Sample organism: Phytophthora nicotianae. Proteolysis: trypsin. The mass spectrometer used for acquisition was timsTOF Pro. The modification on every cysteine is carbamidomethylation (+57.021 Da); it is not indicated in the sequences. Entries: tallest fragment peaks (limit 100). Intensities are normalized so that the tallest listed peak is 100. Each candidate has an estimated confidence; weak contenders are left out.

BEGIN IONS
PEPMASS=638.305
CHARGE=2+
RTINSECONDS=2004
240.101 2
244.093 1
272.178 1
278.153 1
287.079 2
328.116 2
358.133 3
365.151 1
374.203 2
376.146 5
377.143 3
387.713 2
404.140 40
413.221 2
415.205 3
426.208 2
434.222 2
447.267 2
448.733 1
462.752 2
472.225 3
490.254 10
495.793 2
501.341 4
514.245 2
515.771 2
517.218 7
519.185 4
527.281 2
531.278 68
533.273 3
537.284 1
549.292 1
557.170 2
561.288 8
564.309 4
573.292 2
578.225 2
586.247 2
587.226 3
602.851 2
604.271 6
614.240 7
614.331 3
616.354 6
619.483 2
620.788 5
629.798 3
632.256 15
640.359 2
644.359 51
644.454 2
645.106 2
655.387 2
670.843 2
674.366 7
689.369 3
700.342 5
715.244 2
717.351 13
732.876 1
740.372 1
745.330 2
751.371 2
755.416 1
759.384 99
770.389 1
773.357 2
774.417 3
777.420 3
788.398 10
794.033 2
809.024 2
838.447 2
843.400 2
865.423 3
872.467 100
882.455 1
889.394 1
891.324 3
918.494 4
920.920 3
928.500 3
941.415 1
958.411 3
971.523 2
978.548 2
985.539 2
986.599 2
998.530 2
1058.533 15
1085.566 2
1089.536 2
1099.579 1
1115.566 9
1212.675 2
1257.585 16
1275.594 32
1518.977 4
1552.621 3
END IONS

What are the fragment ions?
434.222: y3 +QMR; 531.278: y4 +P; 644.359: y5 +I; 759.384: y6 +D; 872.467: y7 +L; 1058.533: y8 +W; 1115.566: y9 +G; 404.140: b3 +CGW; 517.218: b4 +L; 632.256: b5 +D; 745.330: b6 +I; 514.245: y4-NH3; 549.292: y9-H2O++; 614.240: b5-H2O; 376.146: a3; 629.798: precursor-NH3++; 1275.594: precursor

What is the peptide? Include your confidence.
1. CGWLDIPQMR, very high

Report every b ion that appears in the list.
b3, b4, b5 and b6.

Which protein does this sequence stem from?
Adenylosuccinate synthetase (L915_01390, W2HMI9), residues 425 to 434; number of other genes with the same peptide: 2.

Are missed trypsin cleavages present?
No missed cleavages.

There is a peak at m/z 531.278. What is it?
Assignment for m/z 531.278: y4, i.e. the last 4 residues (PQMR), charge 1+.